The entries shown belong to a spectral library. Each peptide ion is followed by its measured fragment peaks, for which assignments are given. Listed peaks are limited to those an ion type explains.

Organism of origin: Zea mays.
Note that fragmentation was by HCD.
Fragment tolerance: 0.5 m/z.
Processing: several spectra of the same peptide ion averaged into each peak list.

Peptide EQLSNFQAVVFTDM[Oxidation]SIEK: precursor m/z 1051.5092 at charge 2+
(147.15,27) (y1)
(240.18,73) (b2-H2O)
(258.14,88) (b2)
(276.17,29) (y2)
(353.22,62) (b3-H2O)
(371.27,28) (b3)
(440.28,36) (b4-H2O)
(476.31,32) (y4)
(554.49,26) (b5-H2O)
(623.45,34) (y5)
(692.59,25) (y12^2+)
(701.43,66) (b6-H2O)
(702.40,31) (b6-H2O isotope)
(719.47,24) (b6)
(738.51,36) (y6)
(839.49,50) (y7)
(840.45,28) (y7 isotope)
(900.52,33) (b8-H2O)
(986.55,100) (y8)
(987.57,55) (y8 isotope)
(1085.58,86) (y9)
(1086.64,61) (y9 isotope)
(1184.68,55) (y10)
(1185.63,45) (y10 isotope)
(1255.71,60) (y11)
(1256.70,44) (y11 isotope)
(1383.84,73) (y12)
(1384.83,59) (y12 isotope)
Confidence: 99%